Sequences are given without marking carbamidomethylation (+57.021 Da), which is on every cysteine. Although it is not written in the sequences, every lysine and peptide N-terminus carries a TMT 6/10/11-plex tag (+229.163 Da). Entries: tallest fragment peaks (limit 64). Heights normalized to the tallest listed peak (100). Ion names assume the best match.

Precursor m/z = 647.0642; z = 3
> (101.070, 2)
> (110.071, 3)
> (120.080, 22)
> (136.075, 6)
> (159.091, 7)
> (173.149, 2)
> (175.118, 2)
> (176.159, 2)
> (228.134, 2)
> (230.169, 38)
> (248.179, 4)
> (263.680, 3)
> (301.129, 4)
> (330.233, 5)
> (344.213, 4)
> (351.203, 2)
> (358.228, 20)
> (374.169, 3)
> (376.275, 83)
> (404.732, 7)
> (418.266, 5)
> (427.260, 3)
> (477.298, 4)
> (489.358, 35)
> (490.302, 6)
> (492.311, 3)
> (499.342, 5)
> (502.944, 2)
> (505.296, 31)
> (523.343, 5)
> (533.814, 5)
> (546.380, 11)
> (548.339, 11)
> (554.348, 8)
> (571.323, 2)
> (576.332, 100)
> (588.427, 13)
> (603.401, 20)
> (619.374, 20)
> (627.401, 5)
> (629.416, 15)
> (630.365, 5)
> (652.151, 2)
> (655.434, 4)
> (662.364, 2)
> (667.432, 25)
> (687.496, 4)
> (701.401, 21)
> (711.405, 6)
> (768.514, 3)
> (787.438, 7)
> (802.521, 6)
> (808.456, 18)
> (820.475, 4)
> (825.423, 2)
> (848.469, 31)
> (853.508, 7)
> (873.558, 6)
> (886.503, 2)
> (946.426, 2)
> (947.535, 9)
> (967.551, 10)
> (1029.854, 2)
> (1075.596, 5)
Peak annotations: {"376.275": "y1 +K", "489.358": "y2 +I", "588.427": "y3 +V", "687.496": "y4 +V", "802.521": "y5 +D", "873.558": "y6 +A", "344.213": "b1 +N", "554.348": "b3 +PI", "667.432": "b4 +L", "853.508": "b5 +W", "967.551": "b6 +N", "159.091": "Imm-W", "230.169": "tag ion"}
ID: NPILWNVADVVIK
Confidence in the match: very high
Also possible: none in contention
Elemental formula: C86[13C]8H153N19[15N]2O22; Source protein: Dolichyl-diphosphooligosaccharide--protein glycosyltransferase subunit 2 (RPN2, A0ABI8AH34); Protein positions: 534-546; Neutral mass: 1938.171 Da; Residues the ladder does not order: P2-I3

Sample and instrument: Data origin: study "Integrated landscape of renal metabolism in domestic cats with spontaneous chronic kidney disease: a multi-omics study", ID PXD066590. The sample originates from Felis catus. The sample: material: kidney cortex. Digestion was done with trypsin. The mass spectrometer was Orbitrap Fusion Lumos.